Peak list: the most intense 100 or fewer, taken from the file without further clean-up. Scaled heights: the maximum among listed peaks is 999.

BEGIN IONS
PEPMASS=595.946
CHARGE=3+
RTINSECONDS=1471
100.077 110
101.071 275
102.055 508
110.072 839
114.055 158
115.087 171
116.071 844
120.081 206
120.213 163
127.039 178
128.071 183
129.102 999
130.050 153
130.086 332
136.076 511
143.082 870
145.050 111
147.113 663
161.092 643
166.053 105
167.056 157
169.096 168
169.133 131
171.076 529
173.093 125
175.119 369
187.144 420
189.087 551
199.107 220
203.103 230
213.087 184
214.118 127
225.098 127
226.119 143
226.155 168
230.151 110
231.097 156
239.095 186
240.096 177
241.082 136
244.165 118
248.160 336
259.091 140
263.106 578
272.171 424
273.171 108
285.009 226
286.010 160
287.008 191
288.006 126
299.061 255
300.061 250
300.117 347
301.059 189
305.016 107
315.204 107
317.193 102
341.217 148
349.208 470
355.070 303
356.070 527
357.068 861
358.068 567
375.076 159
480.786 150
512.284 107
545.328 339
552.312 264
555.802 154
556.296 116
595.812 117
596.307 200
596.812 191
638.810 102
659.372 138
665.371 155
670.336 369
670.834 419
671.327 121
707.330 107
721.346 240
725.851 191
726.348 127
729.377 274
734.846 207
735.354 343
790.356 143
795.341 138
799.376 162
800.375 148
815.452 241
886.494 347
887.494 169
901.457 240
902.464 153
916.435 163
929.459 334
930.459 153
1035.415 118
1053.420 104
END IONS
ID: STEEGGDSHAGVNPVTTK
Match confidence: very high
PTMs: none | Molecular formula: C72H116N22O31 | Explained intensity: 41% | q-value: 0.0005 | Source protein: Dikar, isoform F (dikar, M9PEI6) | Precursor neutral mass: 1784.816 Da | Order taken from the database: S1-T2, G5-D7, G11-V12, P14-V15
What each peak is:
| m/z | ion |
|---|---|
| 147.113 | y1 |
| 248.160 | y2 |
| 349.208 | y3 |
| 545.328 | y5 |
| 273.171 | y5++ |
| 659.372 | y6 |
| 815.452 | y8 |
| 886.494 | y9 |
| 512.284 | y10++ |
| 555.802 | y11++ |
| 670.336 | y14++ |
| 734.846 | y15++ |
| 799.376 | y16++ |
| 189.087 | b2 |
| 129.102 | y1-H2O |
| 130.086 | y1-NH3 |
| 230.151 | y2-H2O |
| 116.071 | y2-NH3++ |
| 725.851 | y15-H2O++ |
| 790.356 | y16-H2O++ |
| 171.076 | b2-H2O |
| 300.117 | b3-H2O |
| 161.092 | a2 |
| 102.055 | imm(E) |
| 110.072 | imm(H) |
| 670.834 | y14++ isotope |
| 726.348 | y15-H2O++ isotope |
| 735.354 | y15++ isotope |
| 887.494 | y9 isotope |

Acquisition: This sample is of Drosophila melanogaster origin. Proteins were cut into peptides with trypsin. The measurements used Q Exactive as the mass spectrometer and HCD for fragmentation.